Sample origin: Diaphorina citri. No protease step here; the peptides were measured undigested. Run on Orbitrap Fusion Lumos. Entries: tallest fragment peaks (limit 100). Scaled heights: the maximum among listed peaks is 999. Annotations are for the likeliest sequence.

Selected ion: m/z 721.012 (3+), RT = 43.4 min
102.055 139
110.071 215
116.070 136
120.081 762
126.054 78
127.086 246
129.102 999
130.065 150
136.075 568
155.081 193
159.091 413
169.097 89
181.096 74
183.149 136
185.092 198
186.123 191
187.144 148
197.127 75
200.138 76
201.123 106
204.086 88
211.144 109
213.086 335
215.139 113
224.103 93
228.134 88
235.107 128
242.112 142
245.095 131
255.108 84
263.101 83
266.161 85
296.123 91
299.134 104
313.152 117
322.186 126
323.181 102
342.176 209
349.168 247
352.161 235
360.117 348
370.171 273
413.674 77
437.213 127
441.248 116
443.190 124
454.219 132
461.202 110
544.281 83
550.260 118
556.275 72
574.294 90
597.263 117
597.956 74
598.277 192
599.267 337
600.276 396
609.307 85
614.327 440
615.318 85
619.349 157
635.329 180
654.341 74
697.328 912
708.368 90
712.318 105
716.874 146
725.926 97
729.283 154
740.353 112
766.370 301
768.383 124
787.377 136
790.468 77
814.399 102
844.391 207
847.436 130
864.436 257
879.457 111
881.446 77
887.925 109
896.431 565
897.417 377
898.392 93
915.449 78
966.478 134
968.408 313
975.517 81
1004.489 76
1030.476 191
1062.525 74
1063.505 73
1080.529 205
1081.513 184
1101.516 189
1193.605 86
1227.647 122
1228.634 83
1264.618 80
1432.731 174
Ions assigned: 110.071 imm(H), 120.081 imm(F), 127.086 a2, 155.081 b2, 224.103 b3-H2O, 242.112 b3, 299.134 b4, 313.152 y2, 323.181 int GHK, 342.176 a5, 352.161 b5-H2O, 370.171 b5, 441.248 y3, 454.219 int MGHK, 550.260 b7-CH4SO, 635.329 y5, 708.368 y13-NH3++, 716.874 y13++, 729.283 b8, 766.370 y6, 864.436 y16-CH4SO++, 879.457 y7, 887.925 y16-NH3++, 896.431 y16++, 966.478 y8, 968.408 b11, 1062.525 y9-H2O, 1080.529 y9, 1193.605 y10, 1432.731 y13
Matches:
1. GPSGAPM[+15.9949]DPAALNSIMGHKFF, very high
Mods: oxidation on M7
Calculated mass: 2160.0132 Da
Intensity explained: 33%
Bond coverage: 13 of 20
Source protein: Spidroin-1-like (LOC103523995, A0A1S3DSL9)
Observed mass: 2160.014 Da